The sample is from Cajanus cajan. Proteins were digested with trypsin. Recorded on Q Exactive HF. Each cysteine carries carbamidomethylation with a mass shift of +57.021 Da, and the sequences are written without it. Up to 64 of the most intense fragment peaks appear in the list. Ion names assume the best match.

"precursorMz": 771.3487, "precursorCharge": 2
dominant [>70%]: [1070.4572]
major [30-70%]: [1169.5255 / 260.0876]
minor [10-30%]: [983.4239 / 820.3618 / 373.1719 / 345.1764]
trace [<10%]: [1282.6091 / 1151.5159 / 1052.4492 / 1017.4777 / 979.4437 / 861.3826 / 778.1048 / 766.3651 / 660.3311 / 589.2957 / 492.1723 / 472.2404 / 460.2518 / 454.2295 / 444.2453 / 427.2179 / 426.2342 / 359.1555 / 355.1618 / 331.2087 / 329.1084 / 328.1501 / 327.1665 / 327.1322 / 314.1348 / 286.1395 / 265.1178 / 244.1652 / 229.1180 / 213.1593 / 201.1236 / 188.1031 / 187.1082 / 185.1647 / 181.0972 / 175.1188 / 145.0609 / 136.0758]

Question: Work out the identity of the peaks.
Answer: [(136.0758, "imm. Y"), (145.0609, "b2"), (175.1188, "y1"), (185.1647, "int(LV-28)"), (187.1082, "int(VS)"), (201.1236, "int(DL-28)"), (213.1593, "int(LV)"), (229.1180, "int(DL)"), (260.0876, "b3"), (286.1395, "int(GDL)"), (331.2087, "y3"), (345.1764, "a4"), (355.1618, "b4-18"), (373.1719, "b4"), (444.2453, "a5"), (454.2295, "b5-18"), (460.2518, "y4"), (472.2404, "b5"), (589.2957, "y5"), (660.3311, "y6"), (820.3618, "y7"), (983.4239, "y8"), (1052.4492, "y9-18"), (1070.4572, "y9"), (1151.5159, "y10-18"), (1169.5255, "y10"), (1282.6091, "y11")]

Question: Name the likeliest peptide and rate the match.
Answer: SGDLVSYCAEEGVR (99%)

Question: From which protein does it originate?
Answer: NADP-dependent glyceraldehyde-3-phosphate dehydrogenase (KK1_038102, A0A151RDE3), residues 118 to 131; the same sequence is also encoded elsewhere (other genes: 1).

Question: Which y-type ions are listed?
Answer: y1, y3, y4, y5, y6, y7, y8, y9, y10 and y11.

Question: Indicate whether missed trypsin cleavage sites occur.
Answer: None were missed.

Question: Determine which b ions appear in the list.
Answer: b2, b3, b4 and b5.